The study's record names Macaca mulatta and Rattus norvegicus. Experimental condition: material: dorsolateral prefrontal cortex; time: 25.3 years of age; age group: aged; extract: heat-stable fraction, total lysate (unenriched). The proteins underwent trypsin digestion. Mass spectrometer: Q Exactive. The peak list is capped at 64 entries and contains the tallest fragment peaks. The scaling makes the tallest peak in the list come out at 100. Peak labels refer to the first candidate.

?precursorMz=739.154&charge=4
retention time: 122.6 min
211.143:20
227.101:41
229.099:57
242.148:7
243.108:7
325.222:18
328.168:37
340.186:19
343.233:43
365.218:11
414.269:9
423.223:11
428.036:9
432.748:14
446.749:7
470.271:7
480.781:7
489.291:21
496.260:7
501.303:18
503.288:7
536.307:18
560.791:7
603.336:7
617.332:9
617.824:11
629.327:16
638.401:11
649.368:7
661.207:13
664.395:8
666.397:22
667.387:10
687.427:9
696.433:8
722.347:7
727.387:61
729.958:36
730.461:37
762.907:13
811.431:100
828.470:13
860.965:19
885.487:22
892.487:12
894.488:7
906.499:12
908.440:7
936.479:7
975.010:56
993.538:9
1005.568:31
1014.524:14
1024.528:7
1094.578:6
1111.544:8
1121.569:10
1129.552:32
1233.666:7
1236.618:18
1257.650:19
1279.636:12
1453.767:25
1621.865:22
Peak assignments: {"343.23": "y3 +PVK", "414.27": "y4 +A", "501.30": "y5 +S", "828.47": "y8 +PMV", "885.49": "y9 +G", "1014.52": "y10 +E", "1129.55": "y11 +D", "1257.65": "y12 +K", "629.33": "y12^2", "1453.77": "y14 +PV", "727.39": "y14^2", "762.91": "y15^2 +A", "1621.87": "y16 +P", "811.43": "y16^2", "860.97": "y17^2 +V", "975.01": "y19^2 +PM", "211.14": "b2 +IP", "340.19": "b3 +E", "536.31": "b5 +PV", "664.40": "b6 +K", "906.50": "b8 +NQ", "1005.57": "b9 +V", "503.29": "b9^2", "1233.67": "b11 +PM", "617.33": "b11^2", "325.22": "y3-18", "242.15": "y5-18^2", "1111.54": "y11-18", "227.10": "int(PE)", "229.10": "int(PM)", "243.11": "int(NQ)", "328.17": "int(VPM)", "365.22": "int(VPAP)", "423.22": "int(PEPV)", "470.27": "int(VKNQ)", "496.26": "int(PMVPA)"}
Proposed peptide: IPEPVKNQVPMVPAPVKDEGPMVSAPVK
Confidence in the match: 0.99
Formula: C133H221N33O38S2 | Calculated mass: 2952.5817 Da | Intensity explained: 71% | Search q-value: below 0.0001 | Order not fixed by the main ion series: I1-P2, P4-V5, N7-Q8, P10-M11, P15-V16, P21-V23, P26-K28